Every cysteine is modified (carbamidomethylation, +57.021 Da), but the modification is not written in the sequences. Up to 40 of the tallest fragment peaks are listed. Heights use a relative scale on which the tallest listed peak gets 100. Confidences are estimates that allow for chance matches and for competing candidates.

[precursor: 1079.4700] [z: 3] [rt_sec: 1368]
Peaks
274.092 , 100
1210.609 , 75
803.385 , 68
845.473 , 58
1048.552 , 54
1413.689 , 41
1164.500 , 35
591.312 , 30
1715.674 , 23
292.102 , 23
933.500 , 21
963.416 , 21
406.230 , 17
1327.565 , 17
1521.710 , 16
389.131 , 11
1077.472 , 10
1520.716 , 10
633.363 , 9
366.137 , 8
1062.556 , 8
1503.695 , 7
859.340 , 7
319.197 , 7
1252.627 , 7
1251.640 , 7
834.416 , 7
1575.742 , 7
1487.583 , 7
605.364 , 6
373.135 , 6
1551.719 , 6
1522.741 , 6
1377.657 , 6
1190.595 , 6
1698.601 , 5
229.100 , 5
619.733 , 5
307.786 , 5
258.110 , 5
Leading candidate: KVYELSNVQEDSQPMCYSNCPDGQSTAK selected as M+1 (prob. 0.55); else KVYELSNVQ[+0.9840]EDSQPMCYSNCPDGQSTAK (prob. 0.20); else KVYELSNVQEDSQ[+0.9840]PMCYSNCPDGQSTAK (prob. 0.15)
Protein match: Intercellular adhesion molecule 1 (ICAM1, P05362)
Neutral mass: 3235.388 Da (M+1 peak)
Peak assignments for the leading candidate: y3 at 319.20; internal-QED at 373.14; internal-PMC at 389.13; y4 at 406.23; y6 at 591.31; a5 at 605.36; b5 at 633.36; y8 at 803.39; b8 at 933.50; y9 at 963.42; y10 at 1077.47; y11 at 1164.50; b10 at 1190.60; y12 at 1327.57; y13 at 1487.58; b13-NH3 at 1503.70; b13 at 1520.72; b13 isotope at 1521.71; y15 at 1715.67

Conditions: Organism(s): Homo sapiens. Recorded for this sample: material: lung tissue; clinical group: lung squamous cell carcinoma tumor; method: label-free LC-MS/MS, Q Exactive, basic reversed-phase fractionation; fraction: bRPLC fraction 08. The protease used was trypsin. Precursor fragmentation: HCD.